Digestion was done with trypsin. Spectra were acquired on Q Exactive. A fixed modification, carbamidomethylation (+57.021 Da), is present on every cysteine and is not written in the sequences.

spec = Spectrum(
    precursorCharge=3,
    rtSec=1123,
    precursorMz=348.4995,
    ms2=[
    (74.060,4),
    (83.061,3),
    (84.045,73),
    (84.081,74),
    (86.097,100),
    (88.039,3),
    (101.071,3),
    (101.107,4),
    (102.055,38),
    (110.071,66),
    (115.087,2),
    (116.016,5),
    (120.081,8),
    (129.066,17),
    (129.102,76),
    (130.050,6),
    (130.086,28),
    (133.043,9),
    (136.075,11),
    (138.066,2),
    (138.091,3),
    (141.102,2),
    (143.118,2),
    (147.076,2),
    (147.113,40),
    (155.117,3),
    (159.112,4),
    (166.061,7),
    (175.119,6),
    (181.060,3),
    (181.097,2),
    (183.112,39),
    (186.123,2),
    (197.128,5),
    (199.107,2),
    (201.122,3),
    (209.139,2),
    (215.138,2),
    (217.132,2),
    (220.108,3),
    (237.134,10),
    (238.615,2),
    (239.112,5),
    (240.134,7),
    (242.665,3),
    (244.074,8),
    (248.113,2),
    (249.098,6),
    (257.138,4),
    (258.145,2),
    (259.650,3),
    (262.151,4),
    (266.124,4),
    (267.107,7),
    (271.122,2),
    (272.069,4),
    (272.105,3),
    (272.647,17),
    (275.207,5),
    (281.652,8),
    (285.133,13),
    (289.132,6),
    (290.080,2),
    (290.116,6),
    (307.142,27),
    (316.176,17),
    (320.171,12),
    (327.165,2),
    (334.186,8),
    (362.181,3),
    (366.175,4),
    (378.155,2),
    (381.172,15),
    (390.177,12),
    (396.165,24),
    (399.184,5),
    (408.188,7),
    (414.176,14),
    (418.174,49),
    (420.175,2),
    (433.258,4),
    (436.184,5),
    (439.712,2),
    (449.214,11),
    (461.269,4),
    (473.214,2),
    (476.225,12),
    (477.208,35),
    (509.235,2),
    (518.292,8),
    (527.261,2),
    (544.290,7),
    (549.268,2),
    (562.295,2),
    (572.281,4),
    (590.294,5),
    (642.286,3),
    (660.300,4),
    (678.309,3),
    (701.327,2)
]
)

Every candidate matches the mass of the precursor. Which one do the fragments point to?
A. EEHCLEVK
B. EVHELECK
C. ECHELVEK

EVHELECK, labeled B.

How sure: confident
Explained peaks: 86.097 = Imm-L/I, 129.102 = y_1-H2O, 84.081 = Imm-K-NH3, 84.045 = Imm-E-H2O, 110.071 = Imm-H, 418.174 = y_3-H2O, 147.113 = y_1, 102.055 = a_1, 477.208 = b_4-H2O, 130.086 = y_1-NH3, 307.142 = y_2, 449.214 = y_7-NH3 2+, 133.043 = Imm-C(cam), 408.188 = y_6 2+, 290.116 = y_2-NH3, 289.132 = y_2-H2O, 590.294 = b_5-H2O, 436.184 = y_3, 399.184 = y_6-H2O 2+, 366.175 = b_3, 101.107 = Imm-K, 74.060 = y_1 2+, 660.300 = y_5-H2O, 678.309 = y_5, 201.122 = a_2, 549.268 = y_4, 509.235 = internal-HELE, 248.113 = b_4 2+